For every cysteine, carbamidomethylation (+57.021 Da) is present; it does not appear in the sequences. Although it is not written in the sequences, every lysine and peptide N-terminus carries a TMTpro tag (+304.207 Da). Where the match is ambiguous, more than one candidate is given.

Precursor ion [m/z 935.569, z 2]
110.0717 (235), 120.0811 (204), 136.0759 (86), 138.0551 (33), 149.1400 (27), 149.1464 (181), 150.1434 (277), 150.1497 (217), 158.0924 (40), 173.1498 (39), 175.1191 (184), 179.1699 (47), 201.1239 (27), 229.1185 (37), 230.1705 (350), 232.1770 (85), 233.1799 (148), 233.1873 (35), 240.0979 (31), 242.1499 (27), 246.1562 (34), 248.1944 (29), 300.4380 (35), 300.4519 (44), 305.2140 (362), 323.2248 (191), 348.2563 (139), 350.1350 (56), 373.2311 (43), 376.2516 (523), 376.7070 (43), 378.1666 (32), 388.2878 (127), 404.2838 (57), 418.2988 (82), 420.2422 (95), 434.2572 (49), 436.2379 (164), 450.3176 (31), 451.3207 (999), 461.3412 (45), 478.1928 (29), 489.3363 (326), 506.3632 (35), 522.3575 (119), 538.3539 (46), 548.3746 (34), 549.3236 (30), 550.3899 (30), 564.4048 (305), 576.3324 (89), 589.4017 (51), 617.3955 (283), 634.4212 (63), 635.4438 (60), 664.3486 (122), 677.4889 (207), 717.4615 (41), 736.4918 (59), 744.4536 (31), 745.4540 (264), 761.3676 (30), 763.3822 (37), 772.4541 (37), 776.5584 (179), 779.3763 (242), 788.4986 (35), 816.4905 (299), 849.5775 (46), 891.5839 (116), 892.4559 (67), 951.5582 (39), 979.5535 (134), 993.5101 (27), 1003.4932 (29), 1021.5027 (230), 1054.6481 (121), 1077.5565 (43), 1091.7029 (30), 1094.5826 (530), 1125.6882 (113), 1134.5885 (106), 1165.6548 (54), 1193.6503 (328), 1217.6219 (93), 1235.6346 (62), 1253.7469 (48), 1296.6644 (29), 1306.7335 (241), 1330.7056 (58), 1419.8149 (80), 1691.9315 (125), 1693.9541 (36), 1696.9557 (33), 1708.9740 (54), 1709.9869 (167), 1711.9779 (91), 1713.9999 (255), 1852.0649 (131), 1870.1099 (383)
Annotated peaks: 451.3207 is y1, 564.4048 is y2, 677.4889 is y3, 776.5584 is y4, 891.5839 is y5, 1054.6481 is y6, 1125.6882 is y7, 1253.7469 is y8, 376.2516 is b1, 489.3363 is b2, 617.3955 is b3, 745.4540 is b4, 816.4905 is b5, 979.5535 is b6, 1094.5826 is b7, 1193.6503 is b8, 1306.7335 is b9, 1419.8149 is b10, 1077.5565 is b7-NH3, 348.2563 is a1, 461.3412 is a2, 589.4017 is a3, 717.4615 is a4, 788.4986 is a5, 951.5582 is a6, 1165.6548 is a8, 242.1499 is int(LQ), 350.1350 is int(AYD), 378.1666 is int(YDV), 478.1928 is int(QAYD), 136.0759 is imm(Y), 305.2140 is tag ion
Candidate sequences:
1) ALQQAYDVLIK 99%
Modified residues: only the fixed ones
Chemical formula: C74[13C]14H146N16[15N]4O23
Explained intensity: 49%
Backbone bonds with an ion: 10 of 10
From protein: DENN domain-containing protein 4C (DENND4C, Q5VZ89)
Taxon: Homo sapiens
Residues the ladder does not order: none

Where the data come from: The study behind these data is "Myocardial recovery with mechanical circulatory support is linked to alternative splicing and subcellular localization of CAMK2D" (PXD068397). Material from Homo sapiens was analysed. The study seeks molecular signatures of myocardial recovery (reverse remodeling) after left ventricular assist device support in heart failure. Paired pre- and post-LVAD myocardial samples from responders and non-responders, plus non-failing control hearts, were profiled by RNA-seq and TMT proteomics and phosphoproteomics, with follow-up in rodent cardiomyocytes and engineered heart tissues. Peptides were generated by digestion with trypsin. Which instrument? Q Exactive HF-X. Peaks come from MaxQuant's processed lists, in which most multiply charged fragments are given as 1+.